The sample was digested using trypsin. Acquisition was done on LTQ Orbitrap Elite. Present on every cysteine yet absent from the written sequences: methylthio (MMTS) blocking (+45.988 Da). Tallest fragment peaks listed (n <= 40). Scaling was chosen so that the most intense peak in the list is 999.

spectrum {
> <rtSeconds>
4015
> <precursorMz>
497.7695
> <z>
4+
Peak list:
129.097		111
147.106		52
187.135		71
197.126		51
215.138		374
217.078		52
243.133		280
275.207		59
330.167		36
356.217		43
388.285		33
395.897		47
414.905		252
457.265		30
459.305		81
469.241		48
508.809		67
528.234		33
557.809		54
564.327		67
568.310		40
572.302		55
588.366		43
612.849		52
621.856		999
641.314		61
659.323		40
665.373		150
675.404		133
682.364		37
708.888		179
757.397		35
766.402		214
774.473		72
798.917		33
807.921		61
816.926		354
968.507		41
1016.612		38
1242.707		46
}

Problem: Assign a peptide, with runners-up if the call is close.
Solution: LEITDSSPEK(+114.04)VSEALKK (confidence 90%)

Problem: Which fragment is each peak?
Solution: {"y2": 275.21, "y5": 588.37, "y6": 675.40, "y7": 774.47, "y8": 1016.61, "y8^2+": 508.81, "y10": 1242.71, "y10^2+": 621.86, "y10^3+": 414.91, "y11^2+": 665.37, "y12^2+": 708.89, "y13^2+": 766.40, "y14^2+": 816.93, "b2": 243.13, "b3": 356.22, "b4": 457.27, "b6": 659.32, "y9-18^2+": 564.33, "y10-18^2+": 612.85, "y13-18^2+": 757.40, "y14-18^2+": 807.92, "b6-18": 641.31, "a2": 215.14, "int(ITD)": 330.17, "int(PEK(+114.04))": 469.24, "int(PEK(+114.04)V)": 568.31}

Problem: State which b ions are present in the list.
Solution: b2, b3, b4 and b6.

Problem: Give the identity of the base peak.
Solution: m/z: 621.856 | Ion: y10^2+ | Description: the last 10 residues (PEKVSEALKK), charge 2+

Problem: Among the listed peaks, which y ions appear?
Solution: y2, y5, y6, y7, y8, y10, y11, y12, y13 and y14.

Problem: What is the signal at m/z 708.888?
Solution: It is y12^2+ at m/z 708.888: the last 12 residues (SSPEKVSEALKK), charge 2+.